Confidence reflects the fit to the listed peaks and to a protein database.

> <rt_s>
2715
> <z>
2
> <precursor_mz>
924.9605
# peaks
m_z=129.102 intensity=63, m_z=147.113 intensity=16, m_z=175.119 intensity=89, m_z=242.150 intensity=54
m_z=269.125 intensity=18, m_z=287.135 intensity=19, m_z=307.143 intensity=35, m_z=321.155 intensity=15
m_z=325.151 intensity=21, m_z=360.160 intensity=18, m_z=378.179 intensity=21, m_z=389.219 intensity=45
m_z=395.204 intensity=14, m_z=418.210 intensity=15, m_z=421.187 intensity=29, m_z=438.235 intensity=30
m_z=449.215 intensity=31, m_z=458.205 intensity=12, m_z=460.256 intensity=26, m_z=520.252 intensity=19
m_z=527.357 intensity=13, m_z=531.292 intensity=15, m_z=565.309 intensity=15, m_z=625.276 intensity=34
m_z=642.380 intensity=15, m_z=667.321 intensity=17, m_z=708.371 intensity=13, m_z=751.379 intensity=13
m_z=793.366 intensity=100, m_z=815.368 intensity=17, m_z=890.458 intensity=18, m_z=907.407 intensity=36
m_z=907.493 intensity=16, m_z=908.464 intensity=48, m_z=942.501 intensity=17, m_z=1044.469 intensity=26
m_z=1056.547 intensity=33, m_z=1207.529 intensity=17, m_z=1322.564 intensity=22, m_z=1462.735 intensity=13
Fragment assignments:
793.366	y7
129.102	y1-H2O
907.407	y8
307.143	y2
625.276	y5
1056.547	b9
421.187	y3
1044.469	y9
1322.564	y11
942.501	b8
1207.529	y10
147.113	y1
642.380	b6
527.357	b5
Likeliest peptide: KLTALDYHNPAGFNC[+57.0215]K
ID confidence: 99%
Molecular formula: C82H125N23O24S
Precursor mass error: +4.1 ppm
Share of listed intensity explained: 42%
Bond coverage: 9 of 15
From protein: RNA transcription, translation and transport factor protein (RTRAF, Q9Y224)
Species: Homo sapiens
Precursor neutral mass: 1847.906 Da

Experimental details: Organism(s): Homo sapiens. Recorded for this sample: clinical group: histologically normal; time: adult; material: frontal cortex; extract: basic reversed-phase peptide fractionation; method: basic reversed-phase fractionation, LTQ Orbitrap Elite; fraction: 12. Proteolysis: trypsin. Fragmentation method: HCD.